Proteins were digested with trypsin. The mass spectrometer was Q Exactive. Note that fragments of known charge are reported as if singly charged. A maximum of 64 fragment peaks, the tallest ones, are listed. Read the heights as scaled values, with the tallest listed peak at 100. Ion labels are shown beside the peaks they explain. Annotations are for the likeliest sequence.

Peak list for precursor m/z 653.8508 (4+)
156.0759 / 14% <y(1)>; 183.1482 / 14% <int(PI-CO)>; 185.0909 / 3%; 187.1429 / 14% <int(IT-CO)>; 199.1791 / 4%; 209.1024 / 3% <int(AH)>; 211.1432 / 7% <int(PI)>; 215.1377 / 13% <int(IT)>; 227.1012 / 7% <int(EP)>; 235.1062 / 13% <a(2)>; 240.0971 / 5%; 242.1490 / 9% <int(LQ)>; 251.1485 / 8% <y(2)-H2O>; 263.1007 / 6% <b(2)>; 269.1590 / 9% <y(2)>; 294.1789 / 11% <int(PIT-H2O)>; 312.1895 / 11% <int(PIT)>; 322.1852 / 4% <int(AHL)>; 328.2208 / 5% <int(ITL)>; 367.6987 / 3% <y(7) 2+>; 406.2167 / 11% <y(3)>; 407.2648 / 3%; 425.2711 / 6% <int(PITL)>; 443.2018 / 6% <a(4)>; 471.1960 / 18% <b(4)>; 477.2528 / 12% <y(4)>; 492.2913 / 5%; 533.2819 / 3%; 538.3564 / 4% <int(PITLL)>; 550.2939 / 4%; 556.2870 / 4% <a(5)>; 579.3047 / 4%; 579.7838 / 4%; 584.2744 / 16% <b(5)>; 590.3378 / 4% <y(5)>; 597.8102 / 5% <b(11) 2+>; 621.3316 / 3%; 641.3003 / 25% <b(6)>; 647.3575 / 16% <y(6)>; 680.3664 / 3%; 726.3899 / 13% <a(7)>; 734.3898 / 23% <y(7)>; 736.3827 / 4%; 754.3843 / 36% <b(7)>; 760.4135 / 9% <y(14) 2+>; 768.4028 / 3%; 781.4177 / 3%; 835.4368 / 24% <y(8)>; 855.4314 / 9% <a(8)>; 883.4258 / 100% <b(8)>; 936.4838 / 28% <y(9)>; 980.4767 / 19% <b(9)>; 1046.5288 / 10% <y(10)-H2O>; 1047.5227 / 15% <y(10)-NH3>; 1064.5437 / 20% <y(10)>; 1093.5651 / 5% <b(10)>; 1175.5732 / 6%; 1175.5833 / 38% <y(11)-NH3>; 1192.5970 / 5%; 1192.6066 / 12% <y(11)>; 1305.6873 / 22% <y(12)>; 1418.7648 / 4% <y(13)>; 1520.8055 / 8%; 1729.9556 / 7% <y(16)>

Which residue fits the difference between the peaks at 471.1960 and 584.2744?
That is a gap of 113.0784, so it matches leucine or isoleucine (L/I) (residue mass 113.0841).

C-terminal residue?
H, that is, histidine.

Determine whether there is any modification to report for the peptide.
No.

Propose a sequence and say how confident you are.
{"DFAHLGLEPITLLQQTTSGLAHLH": "secure"}

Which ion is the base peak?
What appears at m/z 883.4258 is b(8), namely the first 8 residues (DFAHLGLE), charge 1+.

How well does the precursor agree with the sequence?
Since the calculated m/z is 653.8512, the error works out to -0.7 ppm.

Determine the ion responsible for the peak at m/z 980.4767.
m/z 980.4767, ion b(9), the first 9 residues (DFAHLGLEP), charge 1+.